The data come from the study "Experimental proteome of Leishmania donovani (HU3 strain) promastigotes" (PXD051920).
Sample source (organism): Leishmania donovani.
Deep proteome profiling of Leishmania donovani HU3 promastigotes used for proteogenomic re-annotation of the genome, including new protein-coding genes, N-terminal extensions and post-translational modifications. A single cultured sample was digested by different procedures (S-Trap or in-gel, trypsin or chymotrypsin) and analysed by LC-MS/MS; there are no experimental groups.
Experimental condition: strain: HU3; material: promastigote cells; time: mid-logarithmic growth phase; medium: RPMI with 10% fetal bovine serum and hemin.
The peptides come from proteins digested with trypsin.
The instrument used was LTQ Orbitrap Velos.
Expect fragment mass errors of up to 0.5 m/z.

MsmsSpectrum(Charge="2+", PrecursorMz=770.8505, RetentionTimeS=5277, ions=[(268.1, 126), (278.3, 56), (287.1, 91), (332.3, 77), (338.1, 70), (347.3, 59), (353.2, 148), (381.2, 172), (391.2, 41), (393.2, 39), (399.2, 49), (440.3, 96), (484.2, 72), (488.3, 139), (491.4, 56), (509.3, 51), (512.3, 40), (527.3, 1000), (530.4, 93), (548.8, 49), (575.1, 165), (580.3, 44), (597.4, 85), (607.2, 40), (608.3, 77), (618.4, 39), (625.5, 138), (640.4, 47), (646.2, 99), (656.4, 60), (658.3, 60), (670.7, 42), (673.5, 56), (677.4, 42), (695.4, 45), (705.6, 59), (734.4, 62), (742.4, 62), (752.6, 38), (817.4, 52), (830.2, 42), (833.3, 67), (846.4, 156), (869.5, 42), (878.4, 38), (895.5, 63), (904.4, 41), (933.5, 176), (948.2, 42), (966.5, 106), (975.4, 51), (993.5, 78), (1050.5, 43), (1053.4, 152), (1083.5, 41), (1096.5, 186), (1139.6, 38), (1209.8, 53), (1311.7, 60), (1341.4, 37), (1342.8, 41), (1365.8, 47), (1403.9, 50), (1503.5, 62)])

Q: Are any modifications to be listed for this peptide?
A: Yes, record methylation on E8.

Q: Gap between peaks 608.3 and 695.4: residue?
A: Gap 87.1: serine (S), residue mass 87.0.

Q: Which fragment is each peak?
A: 1096.5 -> y10 | 933.5 -> y9 | 575.1 -> y5 | 846.4 -> y8 | 1053.4 -> b10 | 488.3 -> y4 | 966.5 -> b9 | 646.2 -> y6 | 332.3 -> b3 | 608.3 -> b5 | 895.5 -> b8 | 734.4 -> b7-H2O | 548.8 -> y10^2+ | 695.4 -> b6 | 580.3 -> a5 | 677.4 -> b6-H2O | 391.2 -> y3

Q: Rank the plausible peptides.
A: AEMLYSGE[Methyl]ASPEDK
Probability: 90%